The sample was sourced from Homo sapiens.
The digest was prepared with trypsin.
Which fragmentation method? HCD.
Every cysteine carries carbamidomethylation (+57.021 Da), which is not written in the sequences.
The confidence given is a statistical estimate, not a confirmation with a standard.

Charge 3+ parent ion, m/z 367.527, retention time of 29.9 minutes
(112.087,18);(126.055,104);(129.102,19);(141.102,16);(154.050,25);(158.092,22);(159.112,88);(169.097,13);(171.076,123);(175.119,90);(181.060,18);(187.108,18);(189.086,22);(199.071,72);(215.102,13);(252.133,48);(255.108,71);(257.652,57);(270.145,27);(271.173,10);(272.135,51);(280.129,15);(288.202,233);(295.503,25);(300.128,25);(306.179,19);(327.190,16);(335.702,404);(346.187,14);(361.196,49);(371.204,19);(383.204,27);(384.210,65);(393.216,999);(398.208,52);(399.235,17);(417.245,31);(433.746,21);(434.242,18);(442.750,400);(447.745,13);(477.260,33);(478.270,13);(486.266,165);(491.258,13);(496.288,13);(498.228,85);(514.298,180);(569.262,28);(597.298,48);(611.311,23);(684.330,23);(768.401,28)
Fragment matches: y6++ at 393.216, y5++ at 335.702, y7++ at 442.750, y2+ at 288.202, y4+ at 514.298, y8++ at 486.266, y1+ at 175.119, int SV-CO at 159.112, int DRPE at 498.228, b2-H2O+ at 199.071, y6-H2O++ at 384.210, y4++ at 257.652, int DR at 272.135, y8-H2O++ at 477.260, y3+ at 417.245, b5-H2O+ at 569.262, y6-NH3+ at 768.401, int RPE at 383.204, y7+++ at 295.503, b6+ at 684.330, a2+ at 189.086, y1-NH3+ at 158.092, y7-H2O++ at 433.746, int VDR at 371.204, immonium R-NH3 at 112.087, int SV at 187.108, y3-H2O+ at 399.235, y5-NH3++ at 327.190, int SV-H2O at 169.097, int VD at 215.102, y4-H2O+ at 496.288, y2-NH3+ at 271.173
Candidate sequences:
1. Q(deam)SVDRPELR, confident, 99%
Modified residues: deamidation on Q1
Molecular formula: C45H77N15O17
Monoisotopic mass: 1099.5622 Da
Matched intensity: 81%
Bonds covered: 8 of 8
Protein: Protein TESPA1 (TESPA1, A2RU30)
Protein's organism: Homo sapiens
Residues the ladder does not order: none